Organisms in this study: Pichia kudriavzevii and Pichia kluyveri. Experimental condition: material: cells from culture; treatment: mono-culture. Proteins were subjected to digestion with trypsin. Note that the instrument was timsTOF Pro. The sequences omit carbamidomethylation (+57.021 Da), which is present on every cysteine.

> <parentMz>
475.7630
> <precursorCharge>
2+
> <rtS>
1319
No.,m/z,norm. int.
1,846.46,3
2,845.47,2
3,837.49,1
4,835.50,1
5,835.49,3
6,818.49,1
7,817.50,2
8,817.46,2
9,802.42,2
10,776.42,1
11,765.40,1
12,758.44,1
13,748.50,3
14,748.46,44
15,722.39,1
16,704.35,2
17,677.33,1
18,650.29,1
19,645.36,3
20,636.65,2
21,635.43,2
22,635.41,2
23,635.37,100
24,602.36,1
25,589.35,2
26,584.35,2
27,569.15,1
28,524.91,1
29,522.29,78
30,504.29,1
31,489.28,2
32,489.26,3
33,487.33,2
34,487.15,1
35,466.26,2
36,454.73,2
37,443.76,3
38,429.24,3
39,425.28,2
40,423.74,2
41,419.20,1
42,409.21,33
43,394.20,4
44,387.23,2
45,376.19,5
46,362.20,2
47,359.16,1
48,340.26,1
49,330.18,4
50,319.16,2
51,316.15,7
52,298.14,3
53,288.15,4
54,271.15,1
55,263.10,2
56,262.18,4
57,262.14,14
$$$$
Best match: DSLIIFDK
Probability: 99%
PTMs: none; Formula: C44H71N9O14; Bonds covered: 6 of 7; Neutral mass: 949.511 Da
Fragment matches:
ion	m/z
y5	635.37
y4	522.29
y6	748.46
y3	409.21
y2	262.14
b3	316.15
a3	288.15
b4	429.24
b3-H2O	298.14
y7	835.49
y7-H2O	817.50
internal-FD	263.10
internal-LIIF	487.33
y4-H2O	504.29